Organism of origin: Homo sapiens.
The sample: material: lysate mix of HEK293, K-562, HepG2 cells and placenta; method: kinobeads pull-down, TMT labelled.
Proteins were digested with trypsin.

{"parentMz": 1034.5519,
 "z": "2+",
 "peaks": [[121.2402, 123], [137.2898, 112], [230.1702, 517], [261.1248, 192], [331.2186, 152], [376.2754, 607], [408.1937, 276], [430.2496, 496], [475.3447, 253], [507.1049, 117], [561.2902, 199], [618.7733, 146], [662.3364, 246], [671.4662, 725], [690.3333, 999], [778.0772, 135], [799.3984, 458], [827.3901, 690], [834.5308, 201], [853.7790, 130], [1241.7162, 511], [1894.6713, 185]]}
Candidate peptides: {"(+229.16)-EAMEHPYFYPVVK(+229.16)": "99%"}
Modifications: a TMT 6/10/11-plex tag on the N-terminus and a TMT 6/10/11-plex tag on K13
Formula: C93[13C]8H148N18[15N]2O24S
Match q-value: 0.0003
Protein's organism: Homo sapiens
Observed mass: 2067.089 Da
Identified fragments: 230.17: cleaved tag | 261.12: int PY | 331.22: a(1) | 376.28: y(1) | 408.19: int PYF | 430.25: b(2) | 475.34: y(2) | 561.29: b(3) | 662.34: a(4) | 671.47: y(4) | 690.33: b(4) | 799.40: a(5) | 827.39: b(5) | 834.53: y(5) | 1241.72: y(8)